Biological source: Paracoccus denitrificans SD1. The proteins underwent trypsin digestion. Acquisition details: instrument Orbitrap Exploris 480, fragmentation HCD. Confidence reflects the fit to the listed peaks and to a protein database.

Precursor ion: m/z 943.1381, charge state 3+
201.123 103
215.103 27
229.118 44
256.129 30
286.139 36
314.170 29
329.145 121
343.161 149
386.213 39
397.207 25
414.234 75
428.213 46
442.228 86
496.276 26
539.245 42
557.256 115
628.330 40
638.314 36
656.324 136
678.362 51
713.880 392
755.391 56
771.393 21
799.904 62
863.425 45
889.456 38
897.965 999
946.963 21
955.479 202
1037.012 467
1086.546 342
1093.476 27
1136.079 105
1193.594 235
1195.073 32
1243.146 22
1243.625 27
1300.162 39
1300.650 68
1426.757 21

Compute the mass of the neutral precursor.
Multiplying (m/z − 1.00728) by 3 gives a neutral mass of 2826.392 Da.

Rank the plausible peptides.
DLGGVDVVYDPVGDAPGEAAFGALRPGGR
Assignment confidence: 99%

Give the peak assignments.
- a2+, 201.123
- internal VD, 215.103
- b2+, 229.118
- b3+, 286.139
- internal VDV, 314.170
- internal GGVD, 329.145
- b4+, 343.161
- y4+, 386.213
- a5+, 414.234
- b5+, 442.228
- b6-H2O+, 539.245
- b6+, 557.256
- a7+, 628.330
- b7-H2O+, 638.314
- b7+, 656.324
- y14++, 678.362
- y15++, 713.880
- b8+, 755.391
- y16++, 771.393
- y17++, 799.904
- y19-NH3++, 889.456
- y19++, 897.965
- y20-NH3++, 946.963
- y20++, 955.479
- y21++, 1037.012
- y22++, 1086.546
- y23++, 1136.079
- y24++, 1193.594
- y15+, 1426.757

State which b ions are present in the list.
b2, b3, b4, b5, b6, b7 and b8.

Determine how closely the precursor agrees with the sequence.
-0.4 ppm, based on a calculated m/z of 943.1385.

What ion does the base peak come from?
At m/z 897.965 the ion is y19++, which denotes the last 19 residues (PVGDAPGEAAFGALRPGGR), charge 2+.

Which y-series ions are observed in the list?
y4, y14, y15, y16, y17, y19, y20, y21, y22, y23 and y24.